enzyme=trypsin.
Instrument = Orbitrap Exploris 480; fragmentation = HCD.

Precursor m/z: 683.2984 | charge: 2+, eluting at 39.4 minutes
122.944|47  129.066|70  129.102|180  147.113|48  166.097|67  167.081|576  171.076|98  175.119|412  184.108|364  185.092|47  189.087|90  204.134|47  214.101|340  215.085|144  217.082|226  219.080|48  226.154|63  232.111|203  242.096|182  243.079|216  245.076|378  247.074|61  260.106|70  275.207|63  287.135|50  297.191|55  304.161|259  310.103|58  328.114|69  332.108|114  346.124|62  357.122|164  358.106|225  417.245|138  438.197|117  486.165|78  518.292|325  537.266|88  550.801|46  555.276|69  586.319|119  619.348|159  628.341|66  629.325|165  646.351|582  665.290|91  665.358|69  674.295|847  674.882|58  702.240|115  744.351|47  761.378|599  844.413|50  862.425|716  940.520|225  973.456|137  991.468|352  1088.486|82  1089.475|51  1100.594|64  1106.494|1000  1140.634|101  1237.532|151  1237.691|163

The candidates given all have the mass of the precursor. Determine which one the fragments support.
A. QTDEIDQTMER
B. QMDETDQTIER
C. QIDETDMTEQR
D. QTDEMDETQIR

B - QMDETDQTIER. Count the b and y ions that match: 3 for A, 11 for B, 2 for C and 4 for D.

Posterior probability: 99%
Assignments: 175.119 y1+, 189.087 internal-TD-CO, 217.082 internal-TD, 219.080 internal-MD-CO, 232.111 a2+, 242.096 b2-H2O+, 243.079 b2-NH3+, 245.076 internal-DE, 247.074 internal-MD, 260.106 b2+, 287.135 y2-NH3+, 304.161 y2+, 328.114 internal-DET-H2O, 346.124 internal-DET, 357.122 b3-H2O+, 358.106 b3-NH3+, 417.245 y3+, 486.165 b4-H2O+, 518.292 y4+, 628.341 y5-H2O+, 629.325 y5-NH3+, 646.351 y5+, 674.295 prec-H2O++, 702.240 b6-H2O+, 744.351 y6-NH3+, 761.378 y6+, 844.413 y7-H2O+, 862.425 y7+, 973.456 y8-H2O+, 991.468 y8+, 1088.486 y9-H2O+, 1089.475 y9-NH3+, 1106.494 y9+, 1237.532 y10+